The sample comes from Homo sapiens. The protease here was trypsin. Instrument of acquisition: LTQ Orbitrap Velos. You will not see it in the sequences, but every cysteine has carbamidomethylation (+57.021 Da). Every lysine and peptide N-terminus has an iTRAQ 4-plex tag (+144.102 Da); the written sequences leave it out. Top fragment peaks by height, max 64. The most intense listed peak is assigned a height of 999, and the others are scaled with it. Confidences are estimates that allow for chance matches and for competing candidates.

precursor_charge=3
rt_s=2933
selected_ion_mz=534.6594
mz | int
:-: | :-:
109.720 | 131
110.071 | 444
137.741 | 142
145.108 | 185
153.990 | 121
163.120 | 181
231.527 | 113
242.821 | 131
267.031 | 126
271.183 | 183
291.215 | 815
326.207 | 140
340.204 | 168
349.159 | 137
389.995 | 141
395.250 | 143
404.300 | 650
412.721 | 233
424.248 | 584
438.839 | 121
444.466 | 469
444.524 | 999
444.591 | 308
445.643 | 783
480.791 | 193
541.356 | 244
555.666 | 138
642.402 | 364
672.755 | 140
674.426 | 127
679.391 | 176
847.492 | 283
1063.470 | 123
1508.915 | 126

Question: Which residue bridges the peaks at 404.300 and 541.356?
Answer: Difference 137.056, in line with histidine (H) (residue mass 137.059).

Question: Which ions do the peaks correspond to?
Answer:
immonium H	110.071
tag ion	145.108
y3²⁺	271.183
y1	291.215
b3²⁺	340.204
y2	404.300
b5²⁺	424.248
b6²⁺	480.791
y3	541.356
y4	642.402
b5	847.492

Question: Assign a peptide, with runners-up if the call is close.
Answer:
- DKFPAITHLK (secure, 99%)

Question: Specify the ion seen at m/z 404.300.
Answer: The ion y2 gives the peak at m/z 404.300; it corresponds to the last 2 residues (LK), charge 1+.

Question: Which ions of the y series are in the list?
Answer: y1, y2, y3 and y4.

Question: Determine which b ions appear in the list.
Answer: b3, b5 and b6.

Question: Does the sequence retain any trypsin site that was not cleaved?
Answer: Missed cleavage count: 1; located after K2.